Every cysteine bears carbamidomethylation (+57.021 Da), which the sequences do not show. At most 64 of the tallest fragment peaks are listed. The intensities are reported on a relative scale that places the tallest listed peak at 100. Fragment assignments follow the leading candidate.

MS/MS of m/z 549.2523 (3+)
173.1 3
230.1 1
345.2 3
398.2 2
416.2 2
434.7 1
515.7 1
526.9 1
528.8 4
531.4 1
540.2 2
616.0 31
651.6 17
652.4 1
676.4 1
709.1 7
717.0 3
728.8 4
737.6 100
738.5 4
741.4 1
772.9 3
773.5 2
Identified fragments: {"616.0": "y11²⁺", "651.6": "y12²⁺ +A", "709.1": "y13²⁺ +D", "737.6": "y14²⁺ +G", "772.9": "y15²⁺ +A", "173.1": "b2 +TA", "345.2": "b4 +GD", "398.2": "b5-H2O"}
Best candidate: TAGDAPGTMVSHVCSR - 90%
Modified residues: only the fixed ones | Backbone bonds with an ion: 5 of 15 | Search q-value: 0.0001 | Protein's organism: Trypanosoma brucei

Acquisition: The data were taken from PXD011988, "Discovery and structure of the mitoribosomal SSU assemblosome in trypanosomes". Sample origin: Trypanosoma brucei brucei TREU927. The sample: strain: TREU927; material: affinity-purified mitoribosomal small subunit assembly intermediate. Proteolytic enzyme: trypsin. Which instrument? LTQ Orbitrap Elite. MS2 resolution: low (0.5 m/z tolerance).